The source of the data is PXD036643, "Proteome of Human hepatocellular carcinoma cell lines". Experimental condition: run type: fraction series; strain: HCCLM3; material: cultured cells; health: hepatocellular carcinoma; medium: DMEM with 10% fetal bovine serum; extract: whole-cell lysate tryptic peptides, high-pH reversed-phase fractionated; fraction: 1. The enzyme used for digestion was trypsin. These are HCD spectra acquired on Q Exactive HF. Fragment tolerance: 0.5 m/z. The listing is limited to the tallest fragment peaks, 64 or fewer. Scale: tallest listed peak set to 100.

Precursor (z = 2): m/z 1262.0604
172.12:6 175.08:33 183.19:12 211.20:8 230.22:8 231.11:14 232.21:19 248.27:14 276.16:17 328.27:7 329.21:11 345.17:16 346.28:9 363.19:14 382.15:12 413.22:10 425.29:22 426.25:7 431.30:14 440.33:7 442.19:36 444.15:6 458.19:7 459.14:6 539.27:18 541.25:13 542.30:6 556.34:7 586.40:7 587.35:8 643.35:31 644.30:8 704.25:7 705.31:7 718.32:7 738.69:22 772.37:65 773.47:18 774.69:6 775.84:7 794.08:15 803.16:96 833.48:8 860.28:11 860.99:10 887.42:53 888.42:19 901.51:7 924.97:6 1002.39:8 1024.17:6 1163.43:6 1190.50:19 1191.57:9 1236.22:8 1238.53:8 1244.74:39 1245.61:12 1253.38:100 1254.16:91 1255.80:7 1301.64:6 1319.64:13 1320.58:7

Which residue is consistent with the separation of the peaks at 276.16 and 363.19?
The step is 87.03; serine (S) has residue mass 87.03 and matches it.

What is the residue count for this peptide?
22 residues in total.

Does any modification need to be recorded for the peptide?
None.

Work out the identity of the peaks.
  175.08 y1+ +R
  232.21 y2+ +G
  442.19 y4+ +PL
  556.34 y5+ +N
  643.35 y6+ +S
  772.37 y7+ +E
  887.42 y8+ +D
  1002.39 y9+ +D
  1190.50 y11+ +ST
  1319.64 y12+ +E
  803.16 y14++ +ER
  860.28 y15++ +D
  924.97 y16++ +E
  276.16 b2+ +QF
  363.19 b3+ +S
  328.27 y3-NH3+
  425.29 y4-NH3+
  539.27 y5-NH3+
  1301.64 y12-H2O+
  794.08 y14-H2O++
  458.19 b4-H2O+
  586.40 b5-H2O+
  587.35 b5-NH3+
  901.51 b8-H2O+
  248.27 a2+
  345.17 y3+ or b3-H2O+
  1253.38 p-H2O++
  426.25 y4-NH3+ isotope
  644.30 y6+ isotope
  773.47 y7+ isotope
  888.42 y8+ isotope
  1191.57 y11+ isotope
  1320.58 y12+ isotope

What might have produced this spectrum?
QFSIQAEDERESTDDESNPLGR
Chance of being right: 0.99

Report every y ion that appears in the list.
y1, y2, y4, y5, y6, y7, y8, y9, y11, y12, y14, y15 and y16.

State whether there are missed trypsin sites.
The sequence shows 1: after R10.